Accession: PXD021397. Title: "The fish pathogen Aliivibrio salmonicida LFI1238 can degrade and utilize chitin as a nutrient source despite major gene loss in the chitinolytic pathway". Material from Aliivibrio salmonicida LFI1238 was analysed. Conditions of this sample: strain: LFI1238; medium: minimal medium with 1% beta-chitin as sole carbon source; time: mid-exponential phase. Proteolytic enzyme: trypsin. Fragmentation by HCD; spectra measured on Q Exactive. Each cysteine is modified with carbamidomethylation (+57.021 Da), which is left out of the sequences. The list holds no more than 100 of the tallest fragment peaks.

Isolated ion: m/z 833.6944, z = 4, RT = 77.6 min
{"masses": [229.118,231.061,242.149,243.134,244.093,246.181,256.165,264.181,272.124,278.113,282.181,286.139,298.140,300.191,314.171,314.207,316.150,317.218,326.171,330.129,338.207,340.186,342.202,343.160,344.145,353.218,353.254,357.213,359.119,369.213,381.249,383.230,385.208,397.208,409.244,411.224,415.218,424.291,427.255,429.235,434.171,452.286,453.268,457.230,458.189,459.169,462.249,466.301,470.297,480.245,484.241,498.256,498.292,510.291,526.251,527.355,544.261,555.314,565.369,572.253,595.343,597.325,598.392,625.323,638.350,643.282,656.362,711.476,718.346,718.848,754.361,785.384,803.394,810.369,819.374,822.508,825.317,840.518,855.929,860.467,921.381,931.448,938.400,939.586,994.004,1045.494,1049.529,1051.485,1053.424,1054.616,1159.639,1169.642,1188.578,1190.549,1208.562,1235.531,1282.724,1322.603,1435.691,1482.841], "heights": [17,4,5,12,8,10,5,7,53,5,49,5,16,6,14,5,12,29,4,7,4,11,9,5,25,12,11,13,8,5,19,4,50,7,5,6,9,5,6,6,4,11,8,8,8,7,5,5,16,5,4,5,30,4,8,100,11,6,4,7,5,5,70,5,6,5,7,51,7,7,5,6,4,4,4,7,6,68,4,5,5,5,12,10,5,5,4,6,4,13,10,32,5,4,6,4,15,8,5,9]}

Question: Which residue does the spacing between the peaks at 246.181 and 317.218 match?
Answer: The gap comes to 71.037. The residue that fits is alanine (A), residue mass 71.037.

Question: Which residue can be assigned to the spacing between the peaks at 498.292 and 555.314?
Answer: Delta = 57.022; match: glycine (G) (residue mass 57.021).

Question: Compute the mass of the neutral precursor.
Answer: Neutral mass = 4 × (m/z − 1.00728) = 3330.748 Da.

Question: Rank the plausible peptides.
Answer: AAELLGTM[+15.9949]QGGYNIDSLVSLLDDVELAPIAVK
How sure: 0.90

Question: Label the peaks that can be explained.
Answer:
- y5, 527.355
- y6, 598.392
- y8, 840.518
- b3, 272.124
- y7, 711.476
- b4, 385.208
- internal LAP, 282.181
- y11, 1169.642
- b5, 498.292
- y3, 317.218
- internal LDD, 344.145
- internal PIAV, 381.249
- internal ID, 229.118
- internal IDS-H2O, 298.140
- y9(2+), 470.297
- y12, 1282.724
- internal AEL, 314.171
- a4, 357.213
- y10, 1054.616
- internal APIA, 353.218
- internal EL, 243.134
- internal IDS, 316.150
- y9, 939.586
- y2, 246.181
- internal DSLV, 415.218
- internal LLD, 342.202
- y14, 1482.841
- internal LLDD, 457.230
- b13, 1322.603
- internal DDV, 330.129
- internal DDVE, 459.169
- b7, 656.362
- y8-H2O, 822.508
- y5(2+), 264.181
- b12, 1208.562
- internal ELAP, 411.224
- b7-H2O, 638.350
- y3-NH3, 300.191
- internal IDSL, 429.235
- b8-H2O, 785.384
- internal AELL, 427.255
- b6, 555.314
- b14, 1435.691
- internal NID, 343.160
- internal YN, 278.113
- internal SLL, 314.207
- b11, 1045.494
- b9, 931.448
- internal GTM[+15.9949]Q, 434.171
- b8, 803.394
- b12-H2O, 1190.549
- internal DD, 231.061